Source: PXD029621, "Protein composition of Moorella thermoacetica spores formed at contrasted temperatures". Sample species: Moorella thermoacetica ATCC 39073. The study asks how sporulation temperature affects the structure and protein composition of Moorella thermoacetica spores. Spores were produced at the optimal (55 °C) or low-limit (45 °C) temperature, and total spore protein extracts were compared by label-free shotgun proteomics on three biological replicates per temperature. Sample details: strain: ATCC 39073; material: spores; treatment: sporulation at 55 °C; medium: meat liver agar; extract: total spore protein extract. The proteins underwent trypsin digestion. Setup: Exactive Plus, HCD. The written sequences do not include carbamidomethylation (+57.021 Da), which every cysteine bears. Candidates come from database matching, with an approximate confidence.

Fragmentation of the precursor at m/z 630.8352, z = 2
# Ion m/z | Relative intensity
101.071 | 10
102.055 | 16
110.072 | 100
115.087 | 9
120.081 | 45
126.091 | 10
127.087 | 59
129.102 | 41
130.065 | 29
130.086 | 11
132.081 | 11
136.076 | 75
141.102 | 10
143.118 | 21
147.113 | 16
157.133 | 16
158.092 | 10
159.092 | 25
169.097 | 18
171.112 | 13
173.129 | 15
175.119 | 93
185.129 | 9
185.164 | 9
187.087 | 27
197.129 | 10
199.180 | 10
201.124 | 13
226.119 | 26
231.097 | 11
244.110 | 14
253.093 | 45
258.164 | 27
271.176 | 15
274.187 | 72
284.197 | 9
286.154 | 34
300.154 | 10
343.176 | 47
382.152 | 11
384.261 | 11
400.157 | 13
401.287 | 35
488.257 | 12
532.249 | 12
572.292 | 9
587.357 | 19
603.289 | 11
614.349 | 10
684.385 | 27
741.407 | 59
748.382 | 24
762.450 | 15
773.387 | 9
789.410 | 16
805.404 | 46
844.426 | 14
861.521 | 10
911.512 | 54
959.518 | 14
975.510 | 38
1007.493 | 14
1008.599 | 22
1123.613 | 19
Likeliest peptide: HDFVLLFDVR
Confidence: good, 85%
Competing matches: -
Modified residues: none | Chemical formula: C60H89N15O15 | Cleavages seen: 6 of 9 | Residues the ladder does not order: L5-D8
Interpreted peaks: 110.072 is imm. H | 120.081 is imm. F | 158.092 is y1-NH3 | 175.119 is y1 | 253.093 is b2 | 274.187 is y2 | 382.152 is b3-H2O | 400.157 is b3 | 762.450 is y6 | 861.521 is y7 | 1123.613 is y9